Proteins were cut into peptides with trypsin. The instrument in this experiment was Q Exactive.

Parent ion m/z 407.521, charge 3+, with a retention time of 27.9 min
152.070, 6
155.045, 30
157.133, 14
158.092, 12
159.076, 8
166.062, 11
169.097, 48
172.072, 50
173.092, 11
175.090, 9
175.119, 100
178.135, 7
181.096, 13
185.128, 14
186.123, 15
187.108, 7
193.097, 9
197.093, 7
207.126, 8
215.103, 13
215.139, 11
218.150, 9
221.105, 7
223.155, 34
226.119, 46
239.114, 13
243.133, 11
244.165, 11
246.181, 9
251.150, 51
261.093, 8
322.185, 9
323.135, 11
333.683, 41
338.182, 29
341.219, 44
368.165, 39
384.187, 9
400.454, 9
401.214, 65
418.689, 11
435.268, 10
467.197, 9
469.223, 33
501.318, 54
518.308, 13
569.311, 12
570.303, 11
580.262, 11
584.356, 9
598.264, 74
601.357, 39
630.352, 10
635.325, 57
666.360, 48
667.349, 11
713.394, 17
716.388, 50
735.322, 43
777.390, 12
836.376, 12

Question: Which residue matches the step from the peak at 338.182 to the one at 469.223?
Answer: Between the peaks lies a gap of 131.041, matching methionine (M), for which the residue mass is 131.040.

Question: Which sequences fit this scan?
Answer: GNVNTHEMYR (prob. 99%)

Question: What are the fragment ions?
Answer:
- 175.119: y1
- 338.182: y2
- 469.223: y3
- 598.264: y4
- 735.322: y5
- 368.165: y5²⁺
- 836.376: y6
- 418.689: y6²⁺
- 172.072: b2
- 158.092: y1-NH3
- 580.262: y4-H2O
- 467.197: y7-NH3²⁺
- 155.045: b2-NH3

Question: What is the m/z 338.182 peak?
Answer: The ion y2 accounts for m/z 338.182: the last 2 residues (YR), charge 1+.

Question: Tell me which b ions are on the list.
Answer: b2.